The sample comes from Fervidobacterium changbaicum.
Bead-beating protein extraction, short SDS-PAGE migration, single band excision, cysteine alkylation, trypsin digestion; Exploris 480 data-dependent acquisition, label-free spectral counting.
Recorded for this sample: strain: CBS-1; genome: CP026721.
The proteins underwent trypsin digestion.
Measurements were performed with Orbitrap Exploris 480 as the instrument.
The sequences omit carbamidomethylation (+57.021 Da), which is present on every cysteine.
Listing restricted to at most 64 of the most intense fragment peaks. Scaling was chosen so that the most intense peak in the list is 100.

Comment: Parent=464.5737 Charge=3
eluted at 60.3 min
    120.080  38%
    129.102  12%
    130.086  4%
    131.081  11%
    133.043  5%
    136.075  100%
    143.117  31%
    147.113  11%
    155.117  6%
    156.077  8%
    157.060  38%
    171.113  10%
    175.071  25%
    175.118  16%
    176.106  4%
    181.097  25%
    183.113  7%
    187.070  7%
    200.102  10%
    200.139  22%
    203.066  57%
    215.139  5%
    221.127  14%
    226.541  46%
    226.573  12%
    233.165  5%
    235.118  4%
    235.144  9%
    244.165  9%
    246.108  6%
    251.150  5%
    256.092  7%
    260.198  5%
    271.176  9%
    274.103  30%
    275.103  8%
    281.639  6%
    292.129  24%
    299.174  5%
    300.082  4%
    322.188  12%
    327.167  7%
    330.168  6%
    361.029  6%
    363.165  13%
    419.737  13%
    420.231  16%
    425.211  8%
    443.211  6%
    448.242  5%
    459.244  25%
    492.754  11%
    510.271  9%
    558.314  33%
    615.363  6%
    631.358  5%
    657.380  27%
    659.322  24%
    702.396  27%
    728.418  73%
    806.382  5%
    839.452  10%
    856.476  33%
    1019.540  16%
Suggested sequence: SDAVYQAVVHFR (99%)
Modified residues: none | Theoretical neutral mass: 1390.6993 Da | Precursor error: -0.1 ppm | Explained intensity: 59% | Cleavages seen: 10 of 11 | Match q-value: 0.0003 | From protein: Diguanylate cyclase (CBS1_03215, A0ABX5QQU9) | Cleavage: one end was not made by the enzyme | Residues whose order the peaks leave open: S1-D2
Peak identities: 175.118 y1; 322.188 y2; 459.244 y3; 558.314 y4; 657.380 y5; 728.418 y6; 856.476 y7; 1019.540 y8; 510.271 y8++; 203.066 b2; 274.103 b3; 839.452 y7-NH3; 420.231 y7-NH3++; 256.092 b3-H2O; 175.071 a2; 246.108 a3; 143.117 int AV-CO; 171.113 int AV; 187.070 int DA; 200.102 int QA; 292.129 int YQ; 363.165 int YQA; 120.080 imm(F); 136.075 imm(Y)